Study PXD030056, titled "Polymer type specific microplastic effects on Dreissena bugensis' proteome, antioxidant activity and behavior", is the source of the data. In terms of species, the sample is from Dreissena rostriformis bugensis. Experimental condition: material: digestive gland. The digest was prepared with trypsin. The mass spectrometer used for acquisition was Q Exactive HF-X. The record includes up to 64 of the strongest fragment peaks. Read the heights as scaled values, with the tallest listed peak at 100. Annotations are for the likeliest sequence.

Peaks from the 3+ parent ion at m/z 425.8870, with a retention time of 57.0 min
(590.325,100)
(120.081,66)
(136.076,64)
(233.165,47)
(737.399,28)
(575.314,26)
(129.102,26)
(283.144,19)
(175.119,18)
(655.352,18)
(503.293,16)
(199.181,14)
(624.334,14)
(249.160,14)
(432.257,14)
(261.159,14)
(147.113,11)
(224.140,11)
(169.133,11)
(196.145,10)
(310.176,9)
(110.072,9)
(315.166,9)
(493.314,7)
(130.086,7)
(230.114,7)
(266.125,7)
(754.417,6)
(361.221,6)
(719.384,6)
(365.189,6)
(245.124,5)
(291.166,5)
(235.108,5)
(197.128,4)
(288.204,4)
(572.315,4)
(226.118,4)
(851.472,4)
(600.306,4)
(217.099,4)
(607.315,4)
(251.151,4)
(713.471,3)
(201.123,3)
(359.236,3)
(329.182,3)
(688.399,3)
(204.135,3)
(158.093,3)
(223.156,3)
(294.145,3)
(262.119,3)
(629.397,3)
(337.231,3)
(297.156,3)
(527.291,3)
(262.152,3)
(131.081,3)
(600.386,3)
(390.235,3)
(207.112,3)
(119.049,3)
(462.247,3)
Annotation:
  147.113 y1+
  204.135 y2+
  291.166 y3+
  390.235 y4+
  527.291 y5+
  655.352 y7+
  754.417 y8+
  851.472 y9+
  129.102 y1-H2O+
  130.086 y1-NH3+
  737.399 y8-NH3+
  283.144 a2+
  266.125 GAH internal
  462.247 PVGAH internal
  110.072 imm(H)
  120.081 imm(F)
  136.076 imm(Y)
Peptide: YFNPVGAHVSGK - high
Chemical formula: C59H86N16O16
Precursor mass error: -1.3 ppm
Backbone bonds with an ion: 8 of 11
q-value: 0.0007
Neutral mass: 1274.639 Da
Order not shown by the fragments: Y1-N3, G6-A7